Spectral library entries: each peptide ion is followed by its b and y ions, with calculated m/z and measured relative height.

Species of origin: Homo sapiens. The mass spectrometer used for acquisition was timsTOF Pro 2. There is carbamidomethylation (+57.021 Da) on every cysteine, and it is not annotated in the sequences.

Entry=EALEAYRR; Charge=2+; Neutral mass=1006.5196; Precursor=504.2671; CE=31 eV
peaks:
picco 494.283 int. 1000 [y3]
picco 565.320 int. 859 [y4]
picco 878.484 int. 741 [y7]
picco 314.171 int. 588 [b3]
picco 807.447 int. 553 [y6]
picco 514.251 int. 518 [b5]
picco 331.220 int. 506 [y2]
picco 201.087 int. 306 [b2]
picco 694.363 int. 306 [y5]
picco 443.214 int. 282 [b4]
picco 833.415 int. 247 [b7]

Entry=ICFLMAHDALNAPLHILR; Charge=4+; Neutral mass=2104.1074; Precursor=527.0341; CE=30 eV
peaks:
picco 326.219 int. 1000 [y5++]
picco 685.389 int. 677 [y12++]
picco 538.346 int. 591 [y4]
picco 288.203 int. 452 [y2]
picco 401.287 int. 398 [y3]
picco 748.483 int. 280 [y6]
picco 421.190 int. 269 [b3]
picco 437.209 int. 258 [b7++]
picco 1232.711 int. 258 [y11]
picco 1059.475 int. 215 [b9]
picco 1117.684 int. 129 [y10]
picco 651.430 int. 118 [y5]
picco 933.563 int. 118 [y8]
picco 530.241 int. 108 [b9++]

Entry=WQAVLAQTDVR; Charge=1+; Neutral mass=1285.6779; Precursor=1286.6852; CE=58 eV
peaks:
picco 689.358 int. 1000 [y6]
picco 274.187 int. 769 [y2]
picco 618.321 int. 769 [y5]
picco 598.335 int. 231 [b5]
picco 1112.573 int. 231 [b10]

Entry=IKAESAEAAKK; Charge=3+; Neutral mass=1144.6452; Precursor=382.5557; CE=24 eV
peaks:
picco 242.186 int. 1000 [b2]
picco 516.788 int. 859 [y10++]
picco 346.245 int. 820 [y3]
picco 546.325 int. 551 [y5]
picco 617.362 int. 539 [y6]
picco 729.378 int. 461 [b7]
picco 417.282 int. 423 [y4]
picco 529.298 int. 385 [b5]
picco 904.473 int. 333 [y9]
picco 600.335 int. 321 [b6]
picco 704.394 int. 269 [y7]
picco 500.277 int. 167 [b10++]
picco 833.436 int. 141 [y8]

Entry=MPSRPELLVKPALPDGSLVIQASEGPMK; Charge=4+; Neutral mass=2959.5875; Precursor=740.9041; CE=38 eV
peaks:
picco 719.339 int. 1000 [y7]
picco 847.398 int. 444 [y8]
picco 924.497 int. 342 [b8]
picco 1319.750 int. 248 [b12]
picco 648.302 int. 197 [y6]
picco 1023.566 int. 171 [b9]
picco 960.482 int. 94 [y9]
picco 1001.064 int. 94 [b19++]
picco 472.234 int. 85 [b4]
picco 1059.550 int. 85 [y10]
picco 1151.661 int. 85 [b10]

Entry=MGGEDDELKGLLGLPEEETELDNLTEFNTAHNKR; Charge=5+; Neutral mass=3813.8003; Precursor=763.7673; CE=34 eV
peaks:
picco 609.305 int. 1000 [y10++]
picco 780.382 int. 946 [y13++]
picco 1081.011 int. 706 [y18++]
picco 1032.430 int. 616 [b10]
picco 951.969 int. 581 [y16++]
picco 901.445 int. 536 [y15++]
picco 303.214 int. 509 [y2]
picco 494.260 int. 500 [y8++]
picco 726.401 int. 438 [y6]
picco 1258.598 int. 428 [b12]
picco 1016.490 int. 420 [y17++]
picco 1145.514 int. 420 [b11]
picco 1428.704 int. 420 [b14]
picco 417.257 int. 393 [y3]
picco 629.803 int. 357 [b12++]
picco 1559.756 int. 348 [y13]
picco 1217.602 int. 303 [y10]
picco 1315.620 int. 295 [b13]
picco 658.314 int. 286 [b13++]
picco 1128.533 int. 286 [b21++]
picco 1194.059 int. 286 [y20++]
picco 975.409 int. 250 [b9]
picco 558.781 int. 241 [y9++]
picco 1186.047 int. 232 [b22++]
picco 892.425 int. 214 [b17++]
picco 1071.991 int. 214 [b20++]
picco 722.868 int. 205 [y12++]
picco 665.847 int. 196 [y11++]
picco 516.719 int. 188 [b10++]
picco 1145.533 int. 125 [y19++]
picco 847.314 int. 116 [b8]
picco 554.316 int. 107 [y4]
picco 987.512 int. 107 [y8]
picco 573.261 int. 98 [b11++]
picco 836.924 int. 98 [y14++]
picco 625.353 int. 89 [y5]
picco 1116.554 int. 89 [y9]

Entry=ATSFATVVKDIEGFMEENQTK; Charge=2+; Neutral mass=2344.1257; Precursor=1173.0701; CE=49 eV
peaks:
picco 678.346 int. 1000 [b7]
picco 1020.536 int. 1000 [b10]
picco 1667.795 int. 1000 [y14]
picco 1083.478 int. 920 [y9]
picco 777.414 int. 880 [b8]
picco 478.230 int. 440 [b5]
picco 1440.631 int. 400 [y12]

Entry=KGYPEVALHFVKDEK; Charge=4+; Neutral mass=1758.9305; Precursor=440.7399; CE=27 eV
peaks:
picco 519.277 int. 1000 [y4]
picco 446.240 int. 913 [b4]
picco 575.282 int. 804 [b5]
picco 765.414 int. 609 [y6]
picco 349.187 int. 522 [b3]

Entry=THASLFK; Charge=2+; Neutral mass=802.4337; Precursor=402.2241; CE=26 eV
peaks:
picco 397.183 int. 1000 [b4]
picco 702.393 int. 1000 [y6]
picco 294.181 int. 852 [y2]
picco 310.151 int. 757 [b3]
picco 407.265 int. 635 [y3]
picco 494.297 int. 311 [y4]
picco 510.267 int. 284 [b5]
picco 657.336 int. 135 [b6]

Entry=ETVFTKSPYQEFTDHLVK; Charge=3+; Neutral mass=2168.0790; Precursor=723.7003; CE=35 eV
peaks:
picco 330.166 int. 1000 [b3]
picco 970.002 int. 736 [y16++]
picco 988.510 int. 556 [y8]
picco 1673.769 int. 528 [b14]
picco 611.351 int. 500 [y5]
picco 712.399 int. 319 [y6]
picco 732.362 int. 139 [y12++]
picco 1376.684 int. 139 [y11]